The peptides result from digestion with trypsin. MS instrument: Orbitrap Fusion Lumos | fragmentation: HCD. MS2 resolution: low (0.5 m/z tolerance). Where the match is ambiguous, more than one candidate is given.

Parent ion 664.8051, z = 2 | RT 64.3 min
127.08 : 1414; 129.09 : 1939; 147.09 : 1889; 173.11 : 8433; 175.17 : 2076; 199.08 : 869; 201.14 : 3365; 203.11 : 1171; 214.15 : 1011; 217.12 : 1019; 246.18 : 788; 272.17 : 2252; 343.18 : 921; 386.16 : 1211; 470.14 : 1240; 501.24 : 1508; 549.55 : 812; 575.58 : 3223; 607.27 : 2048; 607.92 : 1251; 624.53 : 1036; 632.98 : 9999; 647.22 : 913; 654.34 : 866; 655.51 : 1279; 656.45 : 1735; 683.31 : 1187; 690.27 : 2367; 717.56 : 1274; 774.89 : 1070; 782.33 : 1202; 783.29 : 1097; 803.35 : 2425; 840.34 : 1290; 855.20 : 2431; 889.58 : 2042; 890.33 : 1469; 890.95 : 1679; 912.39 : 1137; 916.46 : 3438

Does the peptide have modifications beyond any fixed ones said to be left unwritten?
Yes. Modification list: oxidation on M7.

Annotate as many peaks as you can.
m/z 147.09: y1
m/z 246.18: y2
m/z 654.34: y5
m/z 912.39: y7
m/z 201.14: b2
m/z 129.09: y1-H2O
m/z 173.11: a2

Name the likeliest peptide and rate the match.
TVTDEEM(+15.99)NFVK
ID confidence: almost certain

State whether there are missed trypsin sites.
There are none.

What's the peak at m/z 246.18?
m/z 246.18 = y2; the last 2 residues (VK), charge 1+.

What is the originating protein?
Ubiquitin carboxyl-terminal hydrolase 28 (Usp28, Q5I043), residues 537 to 547.

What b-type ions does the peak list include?
b2.